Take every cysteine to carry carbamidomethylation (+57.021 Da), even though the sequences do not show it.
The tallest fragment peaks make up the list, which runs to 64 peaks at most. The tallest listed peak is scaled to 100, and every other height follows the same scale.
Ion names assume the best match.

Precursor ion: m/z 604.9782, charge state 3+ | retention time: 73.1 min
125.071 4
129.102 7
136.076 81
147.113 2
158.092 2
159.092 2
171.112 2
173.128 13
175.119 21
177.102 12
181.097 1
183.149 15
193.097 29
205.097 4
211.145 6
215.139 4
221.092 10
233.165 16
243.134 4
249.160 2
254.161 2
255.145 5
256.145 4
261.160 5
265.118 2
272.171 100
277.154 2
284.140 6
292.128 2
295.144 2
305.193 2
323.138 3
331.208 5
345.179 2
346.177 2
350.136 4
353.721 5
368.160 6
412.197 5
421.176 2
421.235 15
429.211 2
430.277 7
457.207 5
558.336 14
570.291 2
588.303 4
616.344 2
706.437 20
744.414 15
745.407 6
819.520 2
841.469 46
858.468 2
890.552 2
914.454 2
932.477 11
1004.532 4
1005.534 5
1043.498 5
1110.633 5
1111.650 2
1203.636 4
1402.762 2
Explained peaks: y1 +R at 175.119, y2 +P at 272.171, y5 +TKD at 616.344, y7 +LE at 858.468, y8 +F at 1005.534, y10 +PT at 1203.636, b2 +GY at 221.092, b3 +F at 368.160, y1-17 at 158.092, y2-18 at 254.161, y2-17 at 255.145, a2 at 193.097, internal IE-28 at 215.139, internal FI-28 at 233.165, internal IE at 243.134, internal FI at 261.160, internal TKD at 345.179, internal PTF at 346.177, internal PTFLE at 588.303, Y immonium at 136.076
Best match: GYFIEPTFLETKDPR (confident)
Modifications: none
Calculated monoisotopic mass: 1811.9094 Da
Mass error: +1.9 ppm
Backbone bonds with an ion: 8 of 14
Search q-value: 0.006
Protein's organism: Dreissena polymorpha
Neutral mass: 1811.913 Da
Stretches of unproven order: G1-Y2, I4-E5, P6-T7, L9-E10, T11-D13

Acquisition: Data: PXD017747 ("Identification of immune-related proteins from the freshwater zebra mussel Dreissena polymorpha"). Sample origin: Dreissena polymorpha. Protein digestion was performed with trypsin. Run on Q Exactive HF.